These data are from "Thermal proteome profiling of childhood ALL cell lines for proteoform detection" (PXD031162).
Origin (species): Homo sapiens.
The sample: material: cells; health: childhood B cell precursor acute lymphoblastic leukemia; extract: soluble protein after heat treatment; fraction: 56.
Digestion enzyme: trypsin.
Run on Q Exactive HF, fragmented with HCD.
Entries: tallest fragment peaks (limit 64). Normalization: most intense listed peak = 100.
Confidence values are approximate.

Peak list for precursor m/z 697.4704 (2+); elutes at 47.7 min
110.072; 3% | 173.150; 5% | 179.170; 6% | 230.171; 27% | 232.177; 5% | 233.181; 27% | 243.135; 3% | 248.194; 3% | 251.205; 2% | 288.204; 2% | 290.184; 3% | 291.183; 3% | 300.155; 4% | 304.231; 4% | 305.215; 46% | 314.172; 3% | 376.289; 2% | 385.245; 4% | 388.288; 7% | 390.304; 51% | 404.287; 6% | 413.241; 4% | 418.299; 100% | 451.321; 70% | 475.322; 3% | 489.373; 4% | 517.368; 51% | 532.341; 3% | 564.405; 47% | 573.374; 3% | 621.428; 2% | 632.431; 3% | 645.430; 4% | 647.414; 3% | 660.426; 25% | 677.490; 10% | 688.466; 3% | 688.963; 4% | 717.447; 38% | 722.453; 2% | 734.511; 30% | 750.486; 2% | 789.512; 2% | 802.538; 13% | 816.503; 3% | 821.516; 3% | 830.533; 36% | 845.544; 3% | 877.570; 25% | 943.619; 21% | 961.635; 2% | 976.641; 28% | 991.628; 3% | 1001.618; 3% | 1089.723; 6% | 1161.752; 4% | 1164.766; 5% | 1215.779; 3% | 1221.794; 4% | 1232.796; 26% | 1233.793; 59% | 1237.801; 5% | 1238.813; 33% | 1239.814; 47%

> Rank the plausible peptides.
(+304.21)-IVE(+14.02)GILK(+304.21) 90%

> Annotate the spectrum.
451.321 = y1; 564.405 = y2; 677.490 = y3; 734.511 = y4; 877.570 = y5; 976.641 = y6; 418.299 = b1; 517.368 = b2; 660.426 = b3; 717.447 = b4; 830.533 = b5; 943.619 = b6; 390.304 = a1; 489.373 = a2; 632.431 = a3; 802.538 = a5; 688.466 = precursor-H2O(2+); 243.135 = internal-VE(+14.02); 300.155 = internal-VE(+14.02)G; 314.172 = internal-E(+14.02)GI; 413.241 = internal-VE(+14.02)GI; 305.215 = whole tag; 688.963 = precursor-H2O(2+) iso1

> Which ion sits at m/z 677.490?
Identity of m/z 677.490: y3 - the last 3 residues (ILK), charge 1+.

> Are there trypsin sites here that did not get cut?
No, none.